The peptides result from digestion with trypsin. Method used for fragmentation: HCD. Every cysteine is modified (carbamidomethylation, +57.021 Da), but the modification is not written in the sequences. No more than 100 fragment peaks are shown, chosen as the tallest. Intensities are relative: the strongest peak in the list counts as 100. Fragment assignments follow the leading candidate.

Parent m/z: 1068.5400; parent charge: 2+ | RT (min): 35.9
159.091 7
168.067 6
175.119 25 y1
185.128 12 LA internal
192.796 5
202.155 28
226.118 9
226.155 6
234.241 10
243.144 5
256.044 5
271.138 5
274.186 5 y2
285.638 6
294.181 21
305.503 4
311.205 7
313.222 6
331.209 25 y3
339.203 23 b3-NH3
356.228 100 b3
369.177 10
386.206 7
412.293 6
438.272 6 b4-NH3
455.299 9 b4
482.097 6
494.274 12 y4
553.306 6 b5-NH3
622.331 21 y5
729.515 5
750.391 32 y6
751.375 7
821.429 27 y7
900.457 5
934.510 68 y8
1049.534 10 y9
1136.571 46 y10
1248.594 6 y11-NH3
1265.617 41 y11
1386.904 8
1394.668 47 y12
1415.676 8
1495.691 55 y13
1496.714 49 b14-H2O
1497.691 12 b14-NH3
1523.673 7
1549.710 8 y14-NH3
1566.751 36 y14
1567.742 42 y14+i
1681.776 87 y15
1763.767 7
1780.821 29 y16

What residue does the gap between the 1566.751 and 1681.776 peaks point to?
Peak-to-peak difference 115.025; matches aspartate (D), residue mass 115.027.

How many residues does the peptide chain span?
Number of residues: 19.

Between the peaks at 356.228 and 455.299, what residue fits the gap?
Delta = 99.071; match: valine (V) (residue mass 99.068).

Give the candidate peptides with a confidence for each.
(+43.01)-LAKVDATEESDLAQQYGVR
Estimated probability: 90%

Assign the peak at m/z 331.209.
The ion observed at m/z 331.209 is y3. It represents the last 3 residues (GVR), charge 1+.